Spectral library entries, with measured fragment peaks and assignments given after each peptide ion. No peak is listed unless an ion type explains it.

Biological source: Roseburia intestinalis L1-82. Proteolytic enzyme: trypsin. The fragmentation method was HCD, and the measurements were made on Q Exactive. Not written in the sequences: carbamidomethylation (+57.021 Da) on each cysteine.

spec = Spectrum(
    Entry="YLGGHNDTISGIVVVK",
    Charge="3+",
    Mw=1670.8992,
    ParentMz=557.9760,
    ions={129.102: (20.48, "y1-H2O"), 130.086: (8.33, "y1-NH3"), 136.076: (100.00, "imm. Y"), 143.118: (3.02, "int. LG-CO"), 147.113: (17.53, "y1"), 171.113: (2.53, "int. LG"), 171.149: (4.75, "int. VV-CO"), 187.144: (4.20, "int. TI-CO"), 197.129: (2.48, "int. TI-H2O"), 199.144: (3.61, "int. VV"), 201.123: (4.30, "int. IS"), 215.139: (3.23, "int. TI"), 224.115: (2.94, "int. HN-CO"), 246.181: (17.98, "y2"), 249.160: (51.22, "a2"), 252.109: (12.40, "int. HN"), 258.145: (12.57, "int. ISG"), 270.181: (5.91, "int. GIV"), 277.154: (7.45, "b2"), 345.250: (9.95, "y3"), 357.213: (11.66, "int. SGIV"), 366.152: (6.56, "int. GGHN"), 369.251: (3.49, "int. GIVV"), 444.318: (11.60, "y4"), 614.424: (8.64, "y6"), 641.363: (3.27, "y12^2"), 641.864: (3.38, "y12^2 iso1"), 698.383: (11.83, "y14^2"), 701.455: (26.59, "y7"), 754.925: (4.19, "y15^2"), 757.326: (2.84, "b7"), 814.540: (3.14, "y8"), 840.362: (8.45, "b8-H2O"), 858.373: (10.67, "b8"), 1030.619: (2.37, "y10"), 1144.656: (5.23, "y11")}
)
Posterior probability: 99%